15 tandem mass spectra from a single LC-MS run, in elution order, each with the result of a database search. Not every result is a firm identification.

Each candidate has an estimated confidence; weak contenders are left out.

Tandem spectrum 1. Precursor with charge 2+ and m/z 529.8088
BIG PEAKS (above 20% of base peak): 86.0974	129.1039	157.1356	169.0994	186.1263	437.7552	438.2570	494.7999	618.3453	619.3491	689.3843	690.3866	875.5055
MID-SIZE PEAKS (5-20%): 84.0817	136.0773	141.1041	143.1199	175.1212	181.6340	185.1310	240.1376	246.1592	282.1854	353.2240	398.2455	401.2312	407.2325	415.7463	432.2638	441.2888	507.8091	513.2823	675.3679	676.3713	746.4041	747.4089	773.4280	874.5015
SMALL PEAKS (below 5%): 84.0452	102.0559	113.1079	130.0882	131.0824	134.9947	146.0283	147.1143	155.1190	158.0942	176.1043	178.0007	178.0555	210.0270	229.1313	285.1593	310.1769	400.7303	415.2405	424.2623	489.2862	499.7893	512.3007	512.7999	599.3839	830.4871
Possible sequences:
#1 ALK(cam)AWSVAR	moderate
Fragment assignments:
  689.3843 y6
  618.3453 y5
  157.1356 a2
  86.0974 immonium L/I
  437.7552 y7^2
  175.1212 y1
  432.2638 y4
  874.5015 y7
  353.2240 b3-NH3
  441.2888 b4
  185.1310 b2
  246.1592 y2
  229.1313 y2-NH3
  415.2405 y4-NH3
  424.2623 b4-NH3
  158.0942 y1-NH3

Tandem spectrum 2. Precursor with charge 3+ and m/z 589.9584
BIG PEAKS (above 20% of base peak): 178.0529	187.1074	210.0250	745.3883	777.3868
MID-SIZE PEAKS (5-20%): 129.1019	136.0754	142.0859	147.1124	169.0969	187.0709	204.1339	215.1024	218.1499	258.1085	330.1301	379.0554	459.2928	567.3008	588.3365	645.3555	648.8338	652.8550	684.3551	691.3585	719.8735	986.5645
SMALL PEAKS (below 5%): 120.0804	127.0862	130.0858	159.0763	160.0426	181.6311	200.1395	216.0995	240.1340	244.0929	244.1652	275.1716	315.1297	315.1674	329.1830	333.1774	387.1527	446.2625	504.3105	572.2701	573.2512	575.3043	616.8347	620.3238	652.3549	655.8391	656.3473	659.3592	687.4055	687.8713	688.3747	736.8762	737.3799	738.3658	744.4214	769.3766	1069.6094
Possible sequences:
#1 DVDAAYM(ox)NKVE(cam)LQAK	low
#2 DVDAAYM(ox)NK(cam)VELQAK	very low
Fragment assignments, assuming the first:
  187.1074 a2
  777.3868 y13^2
  745.3883 y13-CH4SO^2
  215.1024 b2
  129.1019 y1-H2O
  136.0754 immonium Y
  684.3551 y11^2
  648.8338 y10^2
  719.8735 y12^2
  147.1124 y1
  218.1499 y2
  330.1301 b3
  187.0709 internal-DA
  567.3008 y9^2
  258.1085 internal-DAA
  459.2928 y4
  986.5645 y8
  652.8550 y11-CH4SO^2 M+1
  645.3555 y5
  652.3549 y11-CH4SO^2
  744.4214 y6
  616.8347 y10-CH4SO^2
  688.3747 y12-CH4SO^2 M+1
  159.0763 internal-DA-CO
  130.0858 y1-NH3
  687.8713 y12-CH4SO^2
  200.1395 y2-H2O
  329.1830 y3-NH3

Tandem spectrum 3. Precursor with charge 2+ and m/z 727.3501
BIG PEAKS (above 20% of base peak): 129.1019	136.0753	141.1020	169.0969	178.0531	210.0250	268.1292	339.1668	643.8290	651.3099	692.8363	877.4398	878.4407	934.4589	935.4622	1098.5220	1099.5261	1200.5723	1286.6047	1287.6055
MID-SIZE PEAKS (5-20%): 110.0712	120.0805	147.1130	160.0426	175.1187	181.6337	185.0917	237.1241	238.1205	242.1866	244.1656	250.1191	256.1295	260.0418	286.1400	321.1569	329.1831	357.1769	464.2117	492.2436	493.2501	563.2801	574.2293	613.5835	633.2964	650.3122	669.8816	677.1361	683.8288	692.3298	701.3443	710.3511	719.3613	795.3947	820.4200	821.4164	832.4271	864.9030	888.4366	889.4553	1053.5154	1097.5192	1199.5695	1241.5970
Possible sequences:
#1 APSTYGGGLSVS(fo)SSR	very low
#2 APSTYGGGLSVSSS(fo)R	very low
#3 APSTYGGGLSVSS(fo)SR	very low
Fragment assignments, assuming the first:
  934.4589 y10
  141.1020 a2
  169.0969 b2
  339.1668 b4-H2O
  136.0753 immonium Y
  268.1292 internal-PST-H2O
  877.4398 y9
  256.1295 b3
  357.1769 b4
  238.1205 b3-H2O
  175.1187 y1
  1097.5192 y11
  650.3122 y6
  286.1400 internal-PST
  820.4200 y8
  464.2117 y4
  329.1831 a4
  563.2801 y5

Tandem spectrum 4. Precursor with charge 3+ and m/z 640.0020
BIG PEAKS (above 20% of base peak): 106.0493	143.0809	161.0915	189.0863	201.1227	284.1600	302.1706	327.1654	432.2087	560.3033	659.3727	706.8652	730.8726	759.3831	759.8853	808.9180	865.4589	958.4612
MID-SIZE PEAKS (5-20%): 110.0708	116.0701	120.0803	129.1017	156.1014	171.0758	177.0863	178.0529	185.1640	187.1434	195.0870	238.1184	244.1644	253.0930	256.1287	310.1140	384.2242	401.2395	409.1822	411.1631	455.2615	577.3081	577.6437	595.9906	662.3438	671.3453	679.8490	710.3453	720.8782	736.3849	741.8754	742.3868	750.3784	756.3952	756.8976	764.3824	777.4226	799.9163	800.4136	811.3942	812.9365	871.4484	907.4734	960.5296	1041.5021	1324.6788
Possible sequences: no reliable match

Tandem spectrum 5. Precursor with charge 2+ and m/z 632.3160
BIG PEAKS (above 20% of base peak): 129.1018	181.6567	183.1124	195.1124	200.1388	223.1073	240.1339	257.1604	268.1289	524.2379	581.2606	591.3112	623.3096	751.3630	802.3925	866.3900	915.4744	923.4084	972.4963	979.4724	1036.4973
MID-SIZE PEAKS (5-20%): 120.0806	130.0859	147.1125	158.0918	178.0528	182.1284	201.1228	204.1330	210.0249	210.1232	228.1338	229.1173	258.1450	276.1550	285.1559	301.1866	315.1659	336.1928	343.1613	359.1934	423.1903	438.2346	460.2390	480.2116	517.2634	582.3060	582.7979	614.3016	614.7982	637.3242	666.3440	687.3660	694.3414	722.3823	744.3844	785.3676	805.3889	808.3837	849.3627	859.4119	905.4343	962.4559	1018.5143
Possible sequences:
#1 (cam)-QVLDNLTM(ox)EK	moderate
Fragment assignments:
  623.3096 prec-H2O^2
  979.4724 y8
  268.1289 b2-NH3
  866.3900 y7
  915.4744 y8-CH4SO
  257.1604 a2
  802.3925 y7-CH4SO
  524.2379 y4
  129.1018 y1-H2O
  751.3630 y6
  423.1903 y3
  343.1613 internal-LDN
  147.1125 y1
  285.1559 b2
  687.3660 y6-CH4SO
  460.2390 y4-CH4SO
  130.0859 y1-NH3
  258.1450 y2-H2O
  849.3627 y7-NH3
  962.4559 y8-NH3
  359.1934 y3-CH4SO
  158.0918 a1
  637.3242 y5
  722.3823 b6-H2O
  276.1550 y2

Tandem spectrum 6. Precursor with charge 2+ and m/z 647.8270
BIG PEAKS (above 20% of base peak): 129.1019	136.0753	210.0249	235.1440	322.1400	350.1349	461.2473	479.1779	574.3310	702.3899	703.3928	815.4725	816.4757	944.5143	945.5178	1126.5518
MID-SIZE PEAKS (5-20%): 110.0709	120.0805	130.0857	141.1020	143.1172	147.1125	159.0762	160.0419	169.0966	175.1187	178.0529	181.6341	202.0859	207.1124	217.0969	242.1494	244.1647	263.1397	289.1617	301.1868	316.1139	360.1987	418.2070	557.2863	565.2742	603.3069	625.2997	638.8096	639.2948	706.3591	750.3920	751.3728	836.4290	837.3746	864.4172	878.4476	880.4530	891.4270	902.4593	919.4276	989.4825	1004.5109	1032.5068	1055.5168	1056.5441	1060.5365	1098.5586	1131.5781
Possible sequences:
#1 YE(cam)ELLWAWK	low
#2 (cam)-YEELLWAWK	very low
Fragment assignments, assuming the first:
  136.0753 immonium Y
  945.5178 y7
  322.1400 a2
  350.1349 b2
  703.3928 y5
  816.4757 y6
  479.1779 b3
  129.1019 y1-H2O
  1131.5781 y8
  147.1125 y1
  316.1139 internal-E(cam)E
  557.2863 y8-H2O^2
  130.0857 y1-NH3
  891.4270 b6

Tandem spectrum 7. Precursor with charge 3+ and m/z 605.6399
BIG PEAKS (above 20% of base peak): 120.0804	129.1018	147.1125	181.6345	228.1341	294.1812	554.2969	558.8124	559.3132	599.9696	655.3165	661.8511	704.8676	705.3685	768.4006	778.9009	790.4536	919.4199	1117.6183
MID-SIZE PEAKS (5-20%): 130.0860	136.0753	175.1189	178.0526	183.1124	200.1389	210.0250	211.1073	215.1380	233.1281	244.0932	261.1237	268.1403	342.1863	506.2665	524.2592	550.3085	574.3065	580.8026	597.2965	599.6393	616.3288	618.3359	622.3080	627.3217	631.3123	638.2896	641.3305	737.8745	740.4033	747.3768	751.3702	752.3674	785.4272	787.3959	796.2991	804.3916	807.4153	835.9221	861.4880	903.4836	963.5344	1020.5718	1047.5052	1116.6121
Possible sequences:
#1 (cam)-QRPSEIKDYSPYFK	low
#2 QRPSE(cam)IKDYSPYFK	very low
Fragment assignments, assuming the first:
  129.1018 y1-H2O
  655.3165 b5
  919.4199 y7
  768.4006 b6
  120.0804 immonium F
  294.1812 y2
  147.1125 y1
  554.2969 y4
  599.9696 prec-NH3^3
  638.2896 b5-NH3
  130.0860 y1-NH3
  136.0753 immonium Y
  804.3916 y6
  622.3080 b10-H2O^2
  524.2592 y8^2
  641.3305 y5
  740.4033 a6
  506.2665 b8^2
  1047.5052 y8
  631.3123 b10^2
  627.3217 a5
  752.3674 b12-H2O^2
  599.6393 prec-H2O^3
  580.8026 y9^2
  751.3702 b6-NH3
  342.1863 b2
  233.1281 internal-PY-CO
  261.1237 internal-PY

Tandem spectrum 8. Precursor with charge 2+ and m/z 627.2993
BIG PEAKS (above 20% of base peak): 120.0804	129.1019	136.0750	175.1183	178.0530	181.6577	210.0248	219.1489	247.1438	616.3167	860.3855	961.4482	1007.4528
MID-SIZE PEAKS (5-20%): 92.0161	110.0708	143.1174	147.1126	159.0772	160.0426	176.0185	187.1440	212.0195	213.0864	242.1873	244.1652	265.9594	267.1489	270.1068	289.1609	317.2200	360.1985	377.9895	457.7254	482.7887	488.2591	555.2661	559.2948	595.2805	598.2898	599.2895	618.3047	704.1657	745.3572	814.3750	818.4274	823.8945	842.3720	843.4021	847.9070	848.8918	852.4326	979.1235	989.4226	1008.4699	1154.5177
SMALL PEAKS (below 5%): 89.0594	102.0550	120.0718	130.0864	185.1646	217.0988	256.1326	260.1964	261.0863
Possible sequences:
#1 VFFS(fo)EGAQANR	high
Fragment assignments:
  1007.4528 y9
  219.1489 a2
  120.0804 immonium F
  860.3855 y8
  616.3167 y6
  247.1438 b2
  175.1183 y1
  745.3572 y7
  559.2948 y5
  1154.5177 y10
  360.1985 y3
  488.2591 y4
  599.2895 y6-NH3
  842.3720 y8-H2O
  289.1609 y2
  102.0550 immonium E

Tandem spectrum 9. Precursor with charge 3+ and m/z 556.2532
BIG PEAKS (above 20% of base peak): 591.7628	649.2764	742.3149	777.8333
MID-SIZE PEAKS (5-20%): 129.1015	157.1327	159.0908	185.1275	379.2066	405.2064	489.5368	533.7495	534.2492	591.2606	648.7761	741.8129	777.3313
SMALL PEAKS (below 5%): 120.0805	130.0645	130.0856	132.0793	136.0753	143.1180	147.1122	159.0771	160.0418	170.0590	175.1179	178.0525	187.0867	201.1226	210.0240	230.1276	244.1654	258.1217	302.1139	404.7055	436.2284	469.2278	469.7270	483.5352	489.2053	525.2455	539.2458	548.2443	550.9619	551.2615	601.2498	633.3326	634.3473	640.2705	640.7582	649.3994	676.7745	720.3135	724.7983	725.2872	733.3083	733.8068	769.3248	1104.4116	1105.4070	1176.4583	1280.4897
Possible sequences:
#1 IAWDDEETRD(cam)GFR	moderate
Fragment assignments:
  157.1327 a2
  159.0908 immonium W
  741.8129 y11^2
  648.7761 y10^2
  591.2606 y9^2
  185.1275 b2
  533.7495 y8^2
  777.3313 y12^2
  379.2066 y3
  469.7270 y7^2 M+1
  733.8068 y11-NH3^2 M+1
  404.7055 y6^2
  469.2278 y7^2
  175.1179 y1
  733.3083 y11-NH3^2
  640.2705 y10-NH3^2
  120.0805 immonium F
  551.2615 y4
  601.2498 b5

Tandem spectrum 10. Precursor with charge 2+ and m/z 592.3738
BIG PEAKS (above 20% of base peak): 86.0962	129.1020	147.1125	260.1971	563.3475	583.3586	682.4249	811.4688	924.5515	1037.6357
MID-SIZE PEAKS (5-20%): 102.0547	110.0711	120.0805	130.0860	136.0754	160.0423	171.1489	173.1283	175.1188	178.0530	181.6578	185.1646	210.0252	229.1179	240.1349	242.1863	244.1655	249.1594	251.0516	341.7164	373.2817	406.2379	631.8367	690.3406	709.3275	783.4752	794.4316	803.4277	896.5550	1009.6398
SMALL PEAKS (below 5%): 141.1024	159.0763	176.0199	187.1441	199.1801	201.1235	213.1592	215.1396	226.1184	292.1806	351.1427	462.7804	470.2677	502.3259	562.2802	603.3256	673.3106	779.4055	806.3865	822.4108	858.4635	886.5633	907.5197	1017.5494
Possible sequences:
#1 AAIK(cam)LQELLK	very low
#2 (cam)-AAIKLQELLK	very low
Fragment assignments, assuming the first:
  811.4688 b7
  924.5515 b8
  129.1020 y1-H2O
  86.0962 immonium L/I
  147.1125 y1
  1037.6357 b9
  260.1971 y2
  682.4249 b6
  130.0860 y1-NH3
  406.2379 b7^2
  896.5550 a8
  1009.6398 a9
  341.7164 b6^2
  373.2817 y3
  102.0547 immonium E
  783.4752 a7
  242.1863 y2-H2O
  502.3259 y4
  907.5197 b8-NH3
  462.7804 b8^2

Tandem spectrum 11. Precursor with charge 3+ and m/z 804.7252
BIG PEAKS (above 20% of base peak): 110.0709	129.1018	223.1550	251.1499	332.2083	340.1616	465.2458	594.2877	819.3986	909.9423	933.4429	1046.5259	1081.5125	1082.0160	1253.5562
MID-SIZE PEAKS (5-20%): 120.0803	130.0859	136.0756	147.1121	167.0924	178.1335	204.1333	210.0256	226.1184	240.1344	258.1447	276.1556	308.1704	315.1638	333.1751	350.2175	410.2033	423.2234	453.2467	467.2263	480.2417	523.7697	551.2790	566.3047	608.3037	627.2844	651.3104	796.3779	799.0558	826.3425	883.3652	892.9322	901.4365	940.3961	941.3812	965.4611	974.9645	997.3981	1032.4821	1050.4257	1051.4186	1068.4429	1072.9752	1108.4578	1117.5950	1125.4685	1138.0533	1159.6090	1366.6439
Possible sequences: unknown

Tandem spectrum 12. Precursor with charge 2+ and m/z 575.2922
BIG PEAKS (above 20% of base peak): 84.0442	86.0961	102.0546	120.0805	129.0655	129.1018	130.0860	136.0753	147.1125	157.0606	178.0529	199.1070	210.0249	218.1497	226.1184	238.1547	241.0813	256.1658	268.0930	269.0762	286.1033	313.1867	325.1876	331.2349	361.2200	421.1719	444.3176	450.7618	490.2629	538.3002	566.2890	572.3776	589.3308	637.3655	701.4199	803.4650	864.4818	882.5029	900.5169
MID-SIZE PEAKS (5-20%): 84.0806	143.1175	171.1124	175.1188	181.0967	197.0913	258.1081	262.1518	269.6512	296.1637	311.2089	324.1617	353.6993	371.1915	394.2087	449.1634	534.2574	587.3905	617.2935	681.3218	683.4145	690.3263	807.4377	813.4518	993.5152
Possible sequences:
#1 (fo)-QEYEQLIAK	high
Fragment assignments:
  864.4818 y7
  701.4199 y6
  136.0753 immonium Y
  129.1018 y1-H2O
  218.1497 y2
  566.2890 prec-H2O^2
  86.0961 immonium L/I
  331.2349 y3
  147.1125 y1
  286.1033 b2
  572.3776 y5
  157.0606 b1
  268.0930 b2-H2O
  102.0546 immonium E
  421.1719 a3
  84.0442 immonium E-H2O
  130.0860 y1-NH3
  269.0762 b2-NH3
  444.3176 y4
  129.0655 a1
  258.1081 a2
  534.2574 internal-YEQL
  683.4145 y6-H2O
  84.0806 immonium K-NH3
  371.1915 internal-EQL
  993.5152 y8
  449.1634 b3

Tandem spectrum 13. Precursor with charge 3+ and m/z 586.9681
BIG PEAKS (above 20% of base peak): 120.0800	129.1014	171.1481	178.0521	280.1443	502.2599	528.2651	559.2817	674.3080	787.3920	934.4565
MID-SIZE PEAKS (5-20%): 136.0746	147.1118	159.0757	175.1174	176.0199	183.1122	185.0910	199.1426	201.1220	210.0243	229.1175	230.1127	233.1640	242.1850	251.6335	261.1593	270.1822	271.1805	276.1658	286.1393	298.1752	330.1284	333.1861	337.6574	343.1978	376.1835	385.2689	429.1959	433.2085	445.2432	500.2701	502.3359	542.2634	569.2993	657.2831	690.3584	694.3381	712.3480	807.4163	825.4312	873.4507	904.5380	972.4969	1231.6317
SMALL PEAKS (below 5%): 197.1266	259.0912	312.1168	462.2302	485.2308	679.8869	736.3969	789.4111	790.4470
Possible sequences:
#1 VVEEAPSIFLDPE(cam)TR	low
#2 VVEEAPSIFLD(cam)PETR	very low
Fragment assignments, assuming the first:
  559.2817 y4
  120.0800 immonium F
  674.3080 y5
  787.3920 y6
  934.4565 y7
  171.1481 a2
  528.2651 b5
  280.1443 y4^2
  276.1658 y2
  199.1426 b2
  429.1959 internal-VEEA
  233.1640 internal-IF-CO
  807.4163 b8-H2O
  330.1284 internal-EEA
  825.4312 b8
  337.6574 y5^2
  175.1174 y1
  261.1593 internal-IF
  712.3480 b7
  298.1752 internal-PSI
  229.1175 internal-VE
  1231.6317 y10
  694.3381 b7-H2O
  972.4969 b9
  500.2701 a5
  445.2432 internal-PSIF
  201.1220 internal-SI
  185.0910 internal-PS
  183.1122 internal-SI-H2O
  376.1835 internal-FLD
  657.2831 y5-NH3
  259.0912 internal-EE
  462.2302 y3
  312.1168 internal-EEA-H2O

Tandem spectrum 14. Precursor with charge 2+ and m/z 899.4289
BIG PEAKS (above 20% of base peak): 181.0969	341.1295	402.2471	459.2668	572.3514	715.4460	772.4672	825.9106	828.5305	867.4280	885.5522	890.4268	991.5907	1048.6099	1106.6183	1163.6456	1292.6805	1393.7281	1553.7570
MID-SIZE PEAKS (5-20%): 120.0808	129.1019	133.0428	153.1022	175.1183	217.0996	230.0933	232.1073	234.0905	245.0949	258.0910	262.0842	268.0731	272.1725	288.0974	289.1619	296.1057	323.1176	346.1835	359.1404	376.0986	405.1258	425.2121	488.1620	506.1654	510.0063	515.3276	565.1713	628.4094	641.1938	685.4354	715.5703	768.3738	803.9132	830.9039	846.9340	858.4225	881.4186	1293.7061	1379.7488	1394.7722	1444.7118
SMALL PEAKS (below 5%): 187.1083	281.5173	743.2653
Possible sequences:
#1 M(ox)PC(cam)TE(cam)DYLSLILNR	very low
#2 M(ox)PC(cam)TED(cam)YLSLILNR	very low
Fragment assignments, assuming the first:
  867.4280 prec-CH4SO^2
  1393.7281 y11
  1292.6805 y10
  1106.6183 y9
  715.4460 y6
  828.5305 y7
  825.9106 y13^2
  991.5907 y8
  890.4268 prec-H2O^2
  1553.7570 y12
  402.2471 y3
  341.1295 b3-CH4SO
  181.0969 b2-CH4SO
  405.1258 b3
  515.3276 y4
  245.0949 b2
  258.0910 internal-PC(cam)
  289.1619 y2
  217.0996 a2
  133.0428 immonium C(cam)
  359.1404 internal-PC(cam)T
  768.3738 y12-H2O^2
  488.1620 b4-H2O
  628.4094 y5
  175.1183 y1
  230.0933 internal-PC(cam)-CO
  262.0842 internal-C(cam)T
  234.0905 internal-C(cam)T-CO
  743.2653 b6-CH4SO

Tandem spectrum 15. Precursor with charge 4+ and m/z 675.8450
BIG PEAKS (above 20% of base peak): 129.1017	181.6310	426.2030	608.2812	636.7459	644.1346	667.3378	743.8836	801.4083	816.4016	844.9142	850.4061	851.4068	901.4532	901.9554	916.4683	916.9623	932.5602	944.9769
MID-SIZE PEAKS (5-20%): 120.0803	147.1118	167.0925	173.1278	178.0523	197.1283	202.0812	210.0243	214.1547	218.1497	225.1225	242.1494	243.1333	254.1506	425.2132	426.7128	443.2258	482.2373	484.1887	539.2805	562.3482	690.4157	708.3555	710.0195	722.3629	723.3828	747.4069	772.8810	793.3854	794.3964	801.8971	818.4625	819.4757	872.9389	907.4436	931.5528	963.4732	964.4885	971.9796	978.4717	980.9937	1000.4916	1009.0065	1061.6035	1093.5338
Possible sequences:
#1 QISNLQQSISDAEQRGENALKD(cam)AK	very low
#2 QISNLQQSISDAEQRGE(cam)NALKDAK	very low
#3 QISNLQQSISDAE(cam)QRGENALKDAK	very low
#4 QISNLQQSISDAEQRGENALK(cam)DAK	very low
Fragment assignments, assuming the first:
  844.9142 y15^2
  129.1017 y1-H2O
  944.9769 y17^2
  667.3378 b6-NH3
  743.8836 y13^2
  901.9554 y16^2 M+1
  426.2030 b4-NH3
  801.4083 y14^2
  901.4532 y16^2
  443.2258 b4
  214.1547 a2
  218.1497 y2
  1009.0065 y18^2
  242.1494 b2
  708.3555 y12^2
  539.2805 b5-NH3
  425.2132 b4-H2O
  147.1118 y1
  225.1225 b2-NH3
  1000.4916 y18-NH3^2

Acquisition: The sample material stems from Mus musculus. The protease here was trypsin. The instrument in this experiment was Orbitrap Eclipse; ions were fragmented by HCD.